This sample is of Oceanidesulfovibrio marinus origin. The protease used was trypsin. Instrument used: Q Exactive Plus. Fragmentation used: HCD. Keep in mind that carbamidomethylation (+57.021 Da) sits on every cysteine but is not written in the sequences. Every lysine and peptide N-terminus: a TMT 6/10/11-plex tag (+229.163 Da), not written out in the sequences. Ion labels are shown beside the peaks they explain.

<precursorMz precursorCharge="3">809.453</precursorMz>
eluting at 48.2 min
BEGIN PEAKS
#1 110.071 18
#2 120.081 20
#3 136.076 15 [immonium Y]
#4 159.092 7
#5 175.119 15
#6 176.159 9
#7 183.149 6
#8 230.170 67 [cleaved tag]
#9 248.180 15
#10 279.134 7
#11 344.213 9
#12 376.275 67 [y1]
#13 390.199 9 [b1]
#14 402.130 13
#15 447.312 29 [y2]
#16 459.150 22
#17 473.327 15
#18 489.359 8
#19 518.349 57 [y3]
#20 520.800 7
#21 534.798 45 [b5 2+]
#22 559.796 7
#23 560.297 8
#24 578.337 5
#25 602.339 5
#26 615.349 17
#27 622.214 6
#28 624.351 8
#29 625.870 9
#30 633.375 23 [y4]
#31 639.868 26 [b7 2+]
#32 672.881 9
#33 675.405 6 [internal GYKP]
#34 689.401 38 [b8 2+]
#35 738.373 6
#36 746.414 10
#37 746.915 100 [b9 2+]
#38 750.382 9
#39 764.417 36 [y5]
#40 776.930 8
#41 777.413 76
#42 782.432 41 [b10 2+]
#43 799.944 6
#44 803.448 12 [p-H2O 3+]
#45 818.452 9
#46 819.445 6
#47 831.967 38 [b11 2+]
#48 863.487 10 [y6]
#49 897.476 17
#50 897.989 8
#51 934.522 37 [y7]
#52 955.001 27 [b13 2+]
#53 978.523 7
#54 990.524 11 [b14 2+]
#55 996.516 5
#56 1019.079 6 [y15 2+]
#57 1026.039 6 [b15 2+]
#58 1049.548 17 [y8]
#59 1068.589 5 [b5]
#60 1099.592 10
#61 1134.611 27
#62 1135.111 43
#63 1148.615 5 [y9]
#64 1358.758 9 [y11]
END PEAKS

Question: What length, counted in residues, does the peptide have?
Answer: Length: 16 residues.

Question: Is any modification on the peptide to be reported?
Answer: No reportable modification.

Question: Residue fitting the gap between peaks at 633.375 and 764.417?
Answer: The match is methionine (M): gap 131.042, residue mass 131.040.

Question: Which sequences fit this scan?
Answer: CTGYKPLVDAVMDAAK (99%)